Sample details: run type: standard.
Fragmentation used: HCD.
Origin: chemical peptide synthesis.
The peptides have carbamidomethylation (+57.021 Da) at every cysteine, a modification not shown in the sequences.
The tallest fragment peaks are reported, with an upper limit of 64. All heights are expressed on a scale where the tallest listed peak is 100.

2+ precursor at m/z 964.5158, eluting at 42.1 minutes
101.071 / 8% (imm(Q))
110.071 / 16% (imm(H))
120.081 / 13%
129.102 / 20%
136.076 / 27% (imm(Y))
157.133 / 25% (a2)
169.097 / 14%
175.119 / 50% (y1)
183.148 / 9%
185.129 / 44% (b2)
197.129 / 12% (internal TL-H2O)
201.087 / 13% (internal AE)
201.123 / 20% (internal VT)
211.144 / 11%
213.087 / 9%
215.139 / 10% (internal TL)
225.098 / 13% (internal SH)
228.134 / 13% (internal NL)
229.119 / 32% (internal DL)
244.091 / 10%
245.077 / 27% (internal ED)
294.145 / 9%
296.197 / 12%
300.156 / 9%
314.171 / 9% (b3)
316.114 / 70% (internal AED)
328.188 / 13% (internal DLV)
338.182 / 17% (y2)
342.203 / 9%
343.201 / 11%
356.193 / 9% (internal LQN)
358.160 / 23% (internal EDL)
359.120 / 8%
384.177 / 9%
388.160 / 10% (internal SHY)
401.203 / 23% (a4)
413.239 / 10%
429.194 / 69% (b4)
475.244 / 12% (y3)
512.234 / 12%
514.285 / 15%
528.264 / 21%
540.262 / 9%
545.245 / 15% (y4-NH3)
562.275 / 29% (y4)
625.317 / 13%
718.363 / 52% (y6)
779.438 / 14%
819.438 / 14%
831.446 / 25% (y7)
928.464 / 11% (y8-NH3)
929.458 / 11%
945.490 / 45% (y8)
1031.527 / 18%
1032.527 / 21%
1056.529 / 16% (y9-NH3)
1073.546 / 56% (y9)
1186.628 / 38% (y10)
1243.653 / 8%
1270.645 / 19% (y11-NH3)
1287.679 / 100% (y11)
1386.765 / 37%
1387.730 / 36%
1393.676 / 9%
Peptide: IAEDLVTLQNLGVSHYR - secure
Modified residues: none
Precursor error: +0.4 ppm
Backbone bonds with an ion: 13 of 16
Order not fixed by the main ion series: I1-A2, L5-V6, G12-V13